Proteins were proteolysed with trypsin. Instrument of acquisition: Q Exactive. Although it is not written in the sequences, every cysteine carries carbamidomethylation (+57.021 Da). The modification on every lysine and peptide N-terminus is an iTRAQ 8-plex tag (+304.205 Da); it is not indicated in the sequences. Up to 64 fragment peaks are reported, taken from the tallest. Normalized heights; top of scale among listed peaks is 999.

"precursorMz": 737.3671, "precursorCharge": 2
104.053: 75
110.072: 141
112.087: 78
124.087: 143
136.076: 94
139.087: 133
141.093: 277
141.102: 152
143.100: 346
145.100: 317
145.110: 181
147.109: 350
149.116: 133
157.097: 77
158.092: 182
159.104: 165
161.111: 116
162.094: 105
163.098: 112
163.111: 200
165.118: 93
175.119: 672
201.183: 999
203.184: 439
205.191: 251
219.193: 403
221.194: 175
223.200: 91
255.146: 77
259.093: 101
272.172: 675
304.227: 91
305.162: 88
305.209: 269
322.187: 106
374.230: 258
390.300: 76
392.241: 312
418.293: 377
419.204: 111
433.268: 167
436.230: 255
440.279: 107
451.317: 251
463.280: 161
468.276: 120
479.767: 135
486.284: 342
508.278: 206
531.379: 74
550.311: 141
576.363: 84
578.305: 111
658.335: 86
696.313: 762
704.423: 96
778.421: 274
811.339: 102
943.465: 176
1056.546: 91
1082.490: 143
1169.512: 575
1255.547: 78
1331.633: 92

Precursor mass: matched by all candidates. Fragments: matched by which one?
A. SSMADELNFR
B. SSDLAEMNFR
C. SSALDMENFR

Selected: C, SSALDMENFR.

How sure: 98%
Annotated peaks:
175.12	y1
322.19	y2
436.23	y3
696.31	y5
811.34	y6
1082.49	y9
392.24	b1
550.31	b3
778.42	b5
158.09	y1-17
305.16	y2-17
419.20	y3-17
104.05	immonium M
112.09	immonium R-17
305.21	intact tag